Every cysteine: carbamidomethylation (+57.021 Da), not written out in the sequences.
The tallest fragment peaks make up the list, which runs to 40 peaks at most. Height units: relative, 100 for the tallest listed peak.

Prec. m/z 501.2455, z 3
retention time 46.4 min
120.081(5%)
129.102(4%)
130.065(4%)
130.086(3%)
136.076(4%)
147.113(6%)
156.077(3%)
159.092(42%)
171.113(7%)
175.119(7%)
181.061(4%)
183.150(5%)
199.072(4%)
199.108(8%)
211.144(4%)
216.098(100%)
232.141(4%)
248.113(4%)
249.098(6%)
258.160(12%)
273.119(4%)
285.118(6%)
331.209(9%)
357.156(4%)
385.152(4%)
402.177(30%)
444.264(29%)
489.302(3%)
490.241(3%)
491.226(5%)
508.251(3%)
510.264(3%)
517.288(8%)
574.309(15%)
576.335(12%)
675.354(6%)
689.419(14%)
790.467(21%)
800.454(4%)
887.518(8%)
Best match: QHIEMSTTGWVGR
Match probability: 99%
Molecular formula: C64H100N20O20S
Theoretical neutral mass: 1500.7143 Da
Bond coverage: 7 of 12
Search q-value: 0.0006
Protein: Dipeptidyl peptidase 4 (DPP4, P27487)
Residues: 344-356
Measured neutral mass: 1500.715 Da
Annotated peaks:
120.081(5%) (none)
129.102(4%) (none)
130.065(4%) (none)
130.086(3%) (none)
136.076(4%) (none)
147.113(6%) (none)
156.077(3%) (none)
159.092(42%) (imm W)
171.113(7%) (none)
175.119(7%) (y1)
181.061(4%) (none)
183.150(5%) (none)
199.072(4%) (none)
199.108(8%) (none)
211.144(4%) (none)
216.098(100%) (none)
232.141(4%) (y2)
248.113(4%) (b2-H2O)
249.098(6%) (b2-NH3)
258.160(12%) (none)
273.119(4%) (none)
285.118(6%) (none)
331.209(9%) (y3)
357.156(4%) (none)
385.152(4%) (none)
402.177(30%) (none)
444.264(29%) (none)
489.302(3%) (none)
490.241(3%) (b4-H2O)
491.226(5%) (b4-NH3)
508.251(3%) (b4)
510.264(3%) (none)
517.288(8%) (y4)
574.309(15%) (y5)
576.335(12%) (none)
675.354(6%) (y6)
689.419(14%) (none)
790.467(21%) (none)
800.454(4%) (none)
887.518(8%) (none)

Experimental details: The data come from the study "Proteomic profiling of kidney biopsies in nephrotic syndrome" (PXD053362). Species of origin: Homo sapiens. Conditions of this sample: material: laser-microdissected kidney biopsy tissue (FFPE); clinical group: idiopathic nephrotic syndrome. Digestion: trypsin. Spectra were acquired by HCD fragmentation; the instrument was Orbitrap Exploris 480.